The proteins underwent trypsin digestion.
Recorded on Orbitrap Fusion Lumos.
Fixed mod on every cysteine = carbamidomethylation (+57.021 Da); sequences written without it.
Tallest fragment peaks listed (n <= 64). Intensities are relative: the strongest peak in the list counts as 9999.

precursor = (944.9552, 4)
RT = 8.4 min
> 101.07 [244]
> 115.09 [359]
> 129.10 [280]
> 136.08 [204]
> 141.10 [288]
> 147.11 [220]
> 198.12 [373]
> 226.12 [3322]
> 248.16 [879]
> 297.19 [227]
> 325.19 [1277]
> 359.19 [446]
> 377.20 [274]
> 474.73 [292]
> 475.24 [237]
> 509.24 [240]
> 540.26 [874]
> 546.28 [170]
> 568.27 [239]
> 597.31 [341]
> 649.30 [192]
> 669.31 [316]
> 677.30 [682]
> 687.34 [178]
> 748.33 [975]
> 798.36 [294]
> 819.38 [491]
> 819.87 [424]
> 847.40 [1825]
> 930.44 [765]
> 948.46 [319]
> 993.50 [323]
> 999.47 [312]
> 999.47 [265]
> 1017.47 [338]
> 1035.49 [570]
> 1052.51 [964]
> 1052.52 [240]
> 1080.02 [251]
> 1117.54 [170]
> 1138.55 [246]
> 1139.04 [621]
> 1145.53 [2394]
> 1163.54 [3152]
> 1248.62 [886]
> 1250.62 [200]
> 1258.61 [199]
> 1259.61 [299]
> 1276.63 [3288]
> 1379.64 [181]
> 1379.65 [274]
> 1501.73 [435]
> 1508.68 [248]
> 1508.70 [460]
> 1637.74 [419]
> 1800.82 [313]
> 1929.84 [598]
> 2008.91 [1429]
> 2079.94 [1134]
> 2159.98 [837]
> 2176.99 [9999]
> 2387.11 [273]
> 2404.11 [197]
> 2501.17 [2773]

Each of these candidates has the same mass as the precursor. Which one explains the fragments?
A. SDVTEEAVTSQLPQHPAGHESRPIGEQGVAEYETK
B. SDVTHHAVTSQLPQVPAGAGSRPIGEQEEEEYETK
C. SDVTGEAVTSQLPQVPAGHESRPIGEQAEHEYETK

Chosen: B (SDVTHHAVTSQLPQVPAGAGSRPIGEQEEEEYETK).

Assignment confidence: very strong, 99%
Fragment annotation: 2176.99: y20 | 226.12: internal PQ | 1276.63: b12 | 1163.54: b11 | 2501.17: y23 | 1145.53: b11-H2O | 847.40: b8 | 2008.91: y18 | 325.19: internal PQV | 2079.94: y19 | 748.33: b7 | 1248.62: a12 | 248.16: y2 | 540.26: y4 | 2159.98: y20-NH3 | 930.44: b9-H2O | 677.30: b6 | 1035.49: b10 | 359.19: y3-H2O | 1501.73: b14 | 198.12: internal PQ-CO | 1017.47: b10-H2O | 948.46: b9 | 669.31: y5 | 1259.61: b12-NH3 | 798.36: y6 | 474.73: b9^2 | 129.10: y1-H2O | 377.20: y3 | 2387.11: y22-NH3 | 101.07: imm Q | 509.24: b10-H2O^2 | 475.24: internal VTHH | 147.11: y1 | 136.08: imm Y | 1258.61: b12-H2O | 2404.11: y22 | 649.30: a6 | 687.34: b13^2